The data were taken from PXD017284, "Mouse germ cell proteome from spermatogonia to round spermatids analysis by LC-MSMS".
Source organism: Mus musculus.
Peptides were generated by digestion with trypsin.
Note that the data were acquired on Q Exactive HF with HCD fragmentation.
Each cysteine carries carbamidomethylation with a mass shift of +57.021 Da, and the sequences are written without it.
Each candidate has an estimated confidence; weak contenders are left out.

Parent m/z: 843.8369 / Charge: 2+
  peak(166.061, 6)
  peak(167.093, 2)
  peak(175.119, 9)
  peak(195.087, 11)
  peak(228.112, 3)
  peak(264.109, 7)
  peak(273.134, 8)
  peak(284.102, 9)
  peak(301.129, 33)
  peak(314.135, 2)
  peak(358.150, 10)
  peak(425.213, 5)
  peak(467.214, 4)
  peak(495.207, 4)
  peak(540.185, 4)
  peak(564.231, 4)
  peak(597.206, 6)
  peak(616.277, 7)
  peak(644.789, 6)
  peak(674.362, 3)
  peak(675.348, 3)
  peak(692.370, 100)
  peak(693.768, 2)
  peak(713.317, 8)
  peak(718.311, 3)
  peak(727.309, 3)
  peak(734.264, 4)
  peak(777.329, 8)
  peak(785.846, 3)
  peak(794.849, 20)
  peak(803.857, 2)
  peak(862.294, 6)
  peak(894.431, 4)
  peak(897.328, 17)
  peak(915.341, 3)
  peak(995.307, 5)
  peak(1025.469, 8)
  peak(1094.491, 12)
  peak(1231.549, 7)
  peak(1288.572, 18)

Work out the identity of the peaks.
{"internal HG-CO": 167.093, "y1": 175.119, "internal HG": 195.087, "a2": 273.134, "b2": 301.129, "b3": 358.150, "y3": 425.213, "a4": 467.214, "b4": 495.207, "b5-H3PO4": 564.231, "y11-H3PO4++": 616.277, "y12-H3PO4++": 644.789, "y6-H2O": 674.362, "y6-NH3": 675.348, "y6": 692.370, "y13-H3PO4++": 713.317, "prec-H3PO4++": 794.849, "y8": 894.431, "b8-H3PO4": 897.328, "b8": 995.307, "y9": 1025.469, "y10-H3PO4": 1094.491, "y11-H3PO4": 1231.549, "y12-H3PO4": 1288.572}

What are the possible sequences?
YHGHS[Phospho]MSDPGISYR
Estimated confidence: high, 99%

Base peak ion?
Peak m/z 692.370 -> y6: the last 6 residues (PGISYR), charge 1+.

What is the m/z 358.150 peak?
The ion b3 accounts for m/z 358.150: the first 3 residues (YHG), charge 1+.